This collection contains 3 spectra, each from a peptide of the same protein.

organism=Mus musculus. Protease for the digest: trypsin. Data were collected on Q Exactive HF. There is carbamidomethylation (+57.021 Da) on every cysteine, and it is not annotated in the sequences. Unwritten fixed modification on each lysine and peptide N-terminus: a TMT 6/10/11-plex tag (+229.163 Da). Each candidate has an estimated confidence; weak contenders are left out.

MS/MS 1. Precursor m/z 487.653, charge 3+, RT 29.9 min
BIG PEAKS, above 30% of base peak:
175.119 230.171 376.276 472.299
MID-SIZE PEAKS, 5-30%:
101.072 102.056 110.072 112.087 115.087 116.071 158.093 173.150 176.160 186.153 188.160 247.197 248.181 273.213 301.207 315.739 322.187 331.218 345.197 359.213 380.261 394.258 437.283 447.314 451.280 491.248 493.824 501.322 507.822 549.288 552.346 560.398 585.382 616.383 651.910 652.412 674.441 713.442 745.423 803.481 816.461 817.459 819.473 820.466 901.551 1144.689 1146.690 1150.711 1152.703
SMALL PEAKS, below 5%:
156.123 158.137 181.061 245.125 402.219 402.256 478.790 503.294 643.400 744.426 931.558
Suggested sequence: AKENLAK
Conf.: 99%
Interpreted peaks:
y1 376.276
y2 447.314
y3 560.398
y4 674.441
y5 803.481
b1 301.207
b3²⁺ 394.258
b4 901.551
b4²⁺ 451.280
b5²⁺ 507.822
a1 273.213
imm E 102.056
whole tag 230.171

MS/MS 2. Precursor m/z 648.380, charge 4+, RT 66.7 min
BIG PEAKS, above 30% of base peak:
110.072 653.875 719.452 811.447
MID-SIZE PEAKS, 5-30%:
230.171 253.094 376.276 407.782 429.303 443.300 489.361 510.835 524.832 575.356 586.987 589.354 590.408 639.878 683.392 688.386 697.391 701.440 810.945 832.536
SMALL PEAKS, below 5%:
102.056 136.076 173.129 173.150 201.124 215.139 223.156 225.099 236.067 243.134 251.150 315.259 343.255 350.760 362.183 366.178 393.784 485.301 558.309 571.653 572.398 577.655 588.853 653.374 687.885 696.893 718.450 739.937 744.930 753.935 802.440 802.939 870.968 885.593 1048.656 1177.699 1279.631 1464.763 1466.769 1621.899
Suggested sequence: IKNAYEESLDHLETLK
Conf.: 90%
Interpreted peaks:
y1 376.276
y2 489.361
y3 590.408
y4 719.452
y5 832.536
y6²⁺ 485.301
b1 343.255
b2²⁺ 350.760
b3²⁺ 407.782
b4 885.593
b4²⁺ 443.300
b5 1048.656
b5²⁺ 524.832
b6 1177.699
b6²⁺ 589.354
b7²⁺ 653.875
b8²⁺ 697.391
b9²⁺ 753.935
b10 1621.899
b10²⁺ 811.447
b11³⁺ 586.987
y3-H2O 572.398
y4-H2O 701.440
b8-H2O²⁺ 688.386
b9-H2O²⁺ 744.930
b10-H2O²⁺ 802.440
b10-NH3²⁺ 802.939
b11-H2O²⁺ 870.968
a1 315.259
internal-SL-CO 173.129
internal-SL 201.124
internal-TL 215.139
internal-HL-CO 223.156
internal-DH-CO 225.099
internal-LE 243.134
internal-HL 251.150
internal-DH 253.094
internal-LDH 366.178
imm E 102.056
imm H 110.072
imm Y 136.076
whole tag 230.171

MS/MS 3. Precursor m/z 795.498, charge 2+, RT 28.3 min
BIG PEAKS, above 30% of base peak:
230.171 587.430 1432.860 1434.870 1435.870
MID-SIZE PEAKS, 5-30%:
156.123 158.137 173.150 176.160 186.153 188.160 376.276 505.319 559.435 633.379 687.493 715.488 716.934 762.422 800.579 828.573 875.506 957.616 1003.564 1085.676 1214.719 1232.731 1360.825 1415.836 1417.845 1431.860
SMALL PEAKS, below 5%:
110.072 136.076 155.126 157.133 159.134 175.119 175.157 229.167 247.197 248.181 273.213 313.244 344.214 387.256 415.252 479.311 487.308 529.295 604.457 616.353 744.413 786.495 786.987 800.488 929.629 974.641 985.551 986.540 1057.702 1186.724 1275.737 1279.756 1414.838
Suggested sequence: KQIEQEK
Conf.: 99%
Interpreted peaks:
y1 376.276
y2 505.319
y3 633.379
y4 762.422
y5 875.506
y6 1003.564
b1 587.430
b2 715.488
b3 828.573
b4 957.616
b4²⁺ 479.311
b5 1085.676
b6 1214.719
y2-H2O 487.308
y3-NH3 616.353
y4-H2O 744.413
y6-H2O 985.551
y6-NH3 986.540
a1 559.435
a2 687.493
a3 800.579
a6 1186.724
precursor-H2O²⁺ 786.495
precursor-NH3²⁺ 786.987
whole tag 230.171

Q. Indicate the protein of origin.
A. Myosin-1 (Myh1, Q5SX40).